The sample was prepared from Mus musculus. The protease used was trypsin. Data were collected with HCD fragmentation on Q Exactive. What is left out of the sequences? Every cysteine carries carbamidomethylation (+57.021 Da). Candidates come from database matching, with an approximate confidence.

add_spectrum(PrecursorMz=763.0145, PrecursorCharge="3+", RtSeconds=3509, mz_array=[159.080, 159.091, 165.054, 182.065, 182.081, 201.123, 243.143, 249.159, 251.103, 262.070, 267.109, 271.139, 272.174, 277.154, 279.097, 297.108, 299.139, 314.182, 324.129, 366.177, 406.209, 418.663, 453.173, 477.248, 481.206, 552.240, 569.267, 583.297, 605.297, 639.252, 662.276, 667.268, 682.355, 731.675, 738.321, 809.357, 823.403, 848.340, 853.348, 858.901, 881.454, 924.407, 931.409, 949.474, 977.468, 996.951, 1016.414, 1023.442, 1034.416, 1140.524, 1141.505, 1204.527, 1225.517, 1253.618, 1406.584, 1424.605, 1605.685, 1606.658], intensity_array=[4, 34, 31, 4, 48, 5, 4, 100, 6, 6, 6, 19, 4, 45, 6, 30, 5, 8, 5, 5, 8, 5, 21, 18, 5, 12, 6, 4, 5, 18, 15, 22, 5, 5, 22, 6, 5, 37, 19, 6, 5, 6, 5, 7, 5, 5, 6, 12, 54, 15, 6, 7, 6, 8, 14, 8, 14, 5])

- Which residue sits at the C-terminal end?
  Y, tyrosine.

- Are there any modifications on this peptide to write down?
  Yes, the peptide is modified: a diglycine remnant of ubiquitin on K4.

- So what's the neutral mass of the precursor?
  That works out to 2286.022 Da: (m/z − 1.00728) × 3.

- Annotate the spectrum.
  {"y1 +Y": 182.081, "y2 +D": 297.108, "y5 +HEV": 662.276, "y7 +GE": 848.340, "y8 +W": 1034.416, "y10 +GI": 1204.527, "y12 +SD": 1406.584, "y14 +AQ": 1605.685, "y15++ +K(+114.04)": 924.407, "b2 +IY": 277.154, "b4 +YK(+114.04)": 682.355, "b6 +AQ": 881.454, "b9 +SDG": 1140.524, "b10 +I": 1253.618, "y2-H2O": 279.097, "y8-H2O": 1016.414, "a2": 249.159, "int(EH)": 267.109, "int(K(+114.04)A)": 314.182, "int(GEH)": 324.129, "int(HEV)": 366.177, "int(YK(+114.04))": 406.209, "int(GEHE)": 453.173, "int(YK(+114.04)A)": 477.248, "int(HEVD)": 481.206, "int(YYK(+114.04))": 569.267, "Imm-W": 159.091}

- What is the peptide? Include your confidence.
  IYYK(+114.04)AQSDGIWGEHEVDY (very high, 99%)

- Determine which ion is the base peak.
  You are looking at a2 at m/z 249.159, which corresponds to the first 2 residues (IY), charge 1+, minus CO.

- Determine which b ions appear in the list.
  b2, b4, b6, b9 and b10.

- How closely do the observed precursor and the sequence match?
  theoretical_mz=763.0149; error=-0.5 ppm.

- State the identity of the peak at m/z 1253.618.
  Ion: b10. m/z: 1253.618. Corresponds to the first 10 residues (IYYKAQSDGI), charge 1+.